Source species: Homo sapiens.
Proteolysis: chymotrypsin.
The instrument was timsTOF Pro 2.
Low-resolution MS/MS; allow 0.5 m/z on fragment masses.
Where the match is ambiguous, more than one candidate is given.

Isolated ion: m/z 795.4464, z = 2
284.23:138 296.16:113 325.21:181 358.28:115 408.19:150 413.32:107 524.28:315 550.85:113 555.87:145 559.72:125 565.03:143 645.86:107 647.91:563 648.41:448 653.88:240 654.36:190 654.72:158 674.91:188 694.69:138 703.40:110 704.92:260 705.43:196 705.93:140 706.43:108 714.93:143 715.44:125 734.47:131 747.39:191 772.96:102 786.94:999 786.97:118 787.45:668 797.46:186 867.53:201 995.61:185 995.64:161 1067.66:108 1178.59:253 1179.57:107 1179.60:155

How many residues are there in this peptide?
Residue count: 14.

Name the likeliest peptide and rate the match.
- ALVKPEKTKAVENY (prob. 99%)

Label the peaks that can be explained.
647.91 is b12++ | 524.28 is y4 | 704.92 is b13++ | 1178.59 is y10 | 653.88 is y11++ | 867.53 is b8 | 995.61 is b9 | 408.19 is y3-NH3 | 284.23 is b3 | 296.16 is y2 | 703.40 is y12++ | 1179.57 is y10 isotope

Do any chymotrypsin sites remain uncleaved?
1; cleavage was missed after L2.

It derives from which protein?
Programmed cell death protein 5 (PDCD5, O14737), residues 60 to 73.

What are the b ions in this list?
b3, b8, b9, b12 and b13.

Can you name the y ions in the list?
y2, y4, y10, y11 and y12.